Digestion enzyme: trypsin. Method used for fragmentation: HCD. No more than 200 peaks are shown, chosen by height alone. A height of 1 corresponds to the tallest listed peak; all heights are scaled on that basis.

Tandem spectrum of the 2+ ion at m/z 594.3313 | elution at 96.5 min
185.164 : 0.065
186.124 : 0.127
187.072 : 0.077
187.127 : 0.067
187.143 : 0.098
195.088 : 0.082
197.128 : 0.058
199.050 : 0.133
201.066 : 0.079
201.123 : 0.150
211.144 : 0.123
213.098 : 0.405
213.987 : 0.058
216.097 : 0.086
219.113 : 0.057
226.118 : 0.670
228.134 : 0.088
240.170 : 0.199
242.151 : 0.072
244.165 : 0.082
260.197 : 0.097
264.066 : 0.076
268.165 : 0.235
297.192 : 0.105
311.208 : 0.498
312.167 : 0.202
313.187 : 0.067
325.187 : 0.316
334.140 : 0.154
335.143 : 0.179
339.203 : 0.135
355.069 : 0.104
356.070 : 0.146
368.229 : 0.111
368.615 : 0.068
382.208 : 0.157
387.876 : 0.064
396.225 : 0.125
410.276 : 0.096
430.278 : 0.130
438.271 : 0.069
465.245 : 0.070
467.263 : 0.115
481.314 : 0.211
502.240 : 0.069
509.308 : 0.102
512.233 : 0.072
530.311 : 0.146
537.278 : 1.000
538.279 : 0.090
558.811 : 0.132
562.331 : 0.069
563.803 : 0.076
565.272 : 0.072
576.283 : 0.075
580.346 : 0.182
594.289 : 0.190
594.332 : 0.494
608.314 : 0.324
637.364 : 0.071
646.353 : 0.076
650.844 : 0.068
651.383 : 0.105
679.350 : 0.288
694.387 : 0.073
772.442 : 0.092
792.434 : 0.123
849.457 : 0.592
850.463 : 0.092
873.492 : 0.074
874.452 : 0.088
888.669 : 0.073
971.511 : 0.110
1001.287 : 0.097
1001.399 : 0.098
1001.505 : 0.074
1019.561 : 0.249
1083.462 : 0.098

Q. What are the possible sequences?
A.
1. APGIGLAAPQVGH (prob. 0.99)

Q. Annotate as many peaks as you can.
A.
y2-H2O 195.088
y2 213.098
b3 226.118
int. QV 228.134
int. GLA 242.151
int. PGI 268.165
a4 311.208
y3 312.167
int. GLAA 313.187
int. PQV 325.187
b4 339.203
a5 368.229
int. PQVG 382.208
b5 396.225
int. PGIGL 438.271
a6 481.314
b6 509.308
y5 537.278
y5+i 538.279
y12(2+) 558.811
b7-H2O 562.331
b7 580.346
parent(2+) 594.332
y6 608.314
b8 651.383
y7 679.350
y8 792.434
y9 849.457
y9+i 850.463
y11 1019.561

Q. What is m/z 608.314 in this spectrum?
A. At m/z 608.314: y6, corresponding to the last 6 residues (APQVGH), charge 1+.